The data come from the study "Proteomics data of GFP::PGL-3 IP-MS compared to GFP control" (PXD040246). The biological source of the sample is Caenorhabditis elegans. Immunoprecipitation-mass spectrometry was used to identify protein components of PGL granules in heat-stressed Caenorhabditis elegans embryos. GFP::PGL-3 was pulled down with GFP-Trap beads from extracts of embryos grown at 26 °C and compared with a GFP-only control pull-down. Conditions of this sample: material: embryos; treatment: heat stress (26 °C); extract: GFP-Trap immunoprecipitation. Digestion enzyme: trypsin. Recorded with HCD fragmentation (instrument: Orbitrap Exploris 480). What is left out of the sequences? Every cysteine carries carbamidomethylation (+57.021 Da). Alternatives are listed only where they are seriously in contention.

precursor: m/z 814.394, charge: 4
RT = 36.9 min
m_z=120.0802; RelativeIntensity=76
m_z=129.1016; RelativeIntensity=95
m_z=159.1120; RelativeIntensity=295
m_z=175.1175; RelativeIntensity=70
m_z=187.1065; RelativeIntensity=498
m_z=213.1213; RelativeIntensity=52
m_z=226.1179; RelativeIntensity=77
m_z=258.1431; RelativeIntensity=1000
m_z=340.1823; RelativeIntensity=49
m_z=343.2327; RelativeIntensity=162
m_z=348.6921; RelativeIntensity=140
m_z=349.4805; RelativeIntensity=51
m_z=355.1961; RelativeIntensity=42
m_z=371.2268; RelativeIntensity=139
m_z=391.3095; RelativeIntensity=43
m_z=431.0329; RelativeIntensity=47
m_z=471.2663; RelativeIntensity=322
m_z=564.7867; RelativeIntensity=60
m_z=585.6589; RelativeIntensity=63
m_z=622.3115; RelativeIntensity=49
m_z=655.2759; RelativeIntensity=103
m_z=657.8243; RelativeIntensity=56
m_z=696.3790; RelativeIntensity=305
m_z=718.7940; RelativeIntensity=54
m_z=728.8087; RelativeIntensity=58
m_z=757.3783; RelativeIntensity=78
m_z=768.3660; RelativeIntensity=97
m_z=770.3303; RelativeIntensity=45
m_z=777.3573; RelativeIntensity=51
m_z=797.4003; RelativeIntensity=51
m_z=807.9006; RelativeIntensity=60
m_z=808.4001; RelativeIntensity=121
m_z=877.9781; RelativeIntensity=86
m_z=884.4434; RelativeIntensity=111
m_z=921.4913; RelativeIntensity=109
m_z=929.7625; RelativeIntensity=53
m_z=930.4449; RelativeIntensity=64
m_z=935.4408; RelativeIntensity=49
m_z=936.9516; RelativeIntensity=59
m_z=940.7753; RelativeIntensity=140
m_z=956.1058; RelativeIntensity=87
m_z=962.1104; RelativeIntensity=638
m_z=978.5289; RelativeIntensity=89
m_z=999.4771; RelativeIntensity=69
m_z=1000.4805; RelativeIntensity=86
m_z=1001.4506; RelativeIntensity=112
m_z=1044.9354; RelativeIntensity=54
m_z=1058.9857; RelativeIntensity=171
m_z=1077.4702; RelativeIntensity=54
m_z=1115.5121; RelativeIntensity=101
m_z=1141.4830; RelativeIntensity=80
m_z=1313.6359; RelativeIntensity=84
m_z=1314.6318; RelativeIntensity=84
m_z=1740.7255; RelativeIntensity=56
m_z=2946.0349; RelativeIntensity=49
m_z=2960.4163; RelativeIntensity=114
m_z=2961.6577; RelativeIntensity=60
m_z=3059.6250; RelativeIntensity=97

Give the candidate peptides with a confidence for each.
- SVALPPGM(ox)QQIDEEETTVADKDSTPQPQAR (99%)

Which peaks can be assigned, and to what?
175.1175 -> y1, 471.2663 -> y4, 696.3790 -> y6, 348.6921 -> y6++, 884.4434 -> y8, 999.4771 -> y9, 1313.6359 -> y12, 757.3783 -> y14++, 807.9006 -> y15++, 936.9516 -> y17++, 1001.4506 -> y18++, 1058.9857 -> y19++, 1115.5121 -> y20++, 929.7625 -> y25+++, 962.1104 -> y26+++, 187.1065 -> b2, 258.1431 -> b3, 371.2268 -> b4, 340.1823 -> y6-NH3++, 159.1120 -> a2, 343.2327 -> a4, 226.1179 -> int. PQ, 1000.4805 -> y9 M+1, 1314.6318 -> y12 M+1

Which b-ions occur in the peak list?
b2, b3 and b4.

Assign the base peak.
The ion observed at m/z 258.1431 is b3. It represents the first 3 residues (SVA), charge 1+.

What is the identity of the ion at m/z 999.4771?
The ion observed at m/z 999.4771 is y9. It represents the last 9 residues (DSTPQPQAR), charge 1+.